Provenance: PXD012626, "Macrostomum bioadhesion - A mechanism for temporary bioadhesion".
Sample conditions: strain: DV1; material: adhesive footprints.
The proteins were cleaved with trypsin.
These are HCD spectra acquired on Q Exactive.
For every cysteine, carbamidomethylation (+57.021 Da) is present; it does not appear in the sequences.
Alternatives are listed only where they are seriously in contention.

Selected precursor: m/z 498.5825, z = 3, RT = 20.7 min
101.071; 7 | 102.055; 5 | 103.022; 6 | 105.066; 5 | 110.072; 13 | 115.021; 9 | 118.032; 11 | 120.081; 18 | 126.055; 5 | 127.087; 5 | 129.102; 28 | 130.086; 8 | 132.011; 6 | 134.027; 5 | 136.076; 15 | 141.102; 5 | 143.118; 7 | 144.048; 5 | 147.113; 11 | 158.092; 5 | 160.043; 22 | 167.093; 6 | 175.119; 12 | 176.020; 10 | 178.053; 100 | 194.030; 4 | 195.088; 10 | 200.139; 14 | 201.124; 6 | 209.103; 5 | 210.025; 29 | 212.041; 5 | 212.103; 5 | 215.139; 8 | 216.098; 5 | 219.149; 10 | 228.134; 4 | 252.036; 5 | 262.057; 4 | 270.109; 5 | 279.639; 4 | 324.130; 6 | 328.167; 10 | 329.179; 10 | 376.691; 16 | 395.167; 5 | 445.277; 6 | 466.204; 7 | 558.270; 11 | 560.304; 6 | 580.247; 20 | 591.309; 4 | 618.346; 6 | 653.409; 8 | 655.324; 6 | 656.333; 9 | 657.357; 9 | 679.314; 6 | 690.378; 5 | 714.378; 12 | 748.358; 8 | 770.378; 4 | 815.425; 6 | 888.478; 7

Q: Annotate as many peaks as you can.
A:
y1-H2O	129.102
b6	580.247
imm H	110.072
y8	714.378
y1	147.113
y7++	329.179
b2	195.088
y7	657.357
y1-NH3	130.086
b5	466.204
y5	445.277
b3	324.130
a2	167.093
y9	815.425
y6	560.304
b7	679.314
b4	395.167
imm E	102.055
internal-GPD	270.109

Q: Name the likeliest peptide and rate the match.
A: GHEAANVTGPDGAAVK (99%)

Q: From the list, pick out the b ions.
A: b2, b3, b4, b5, b6 and b7.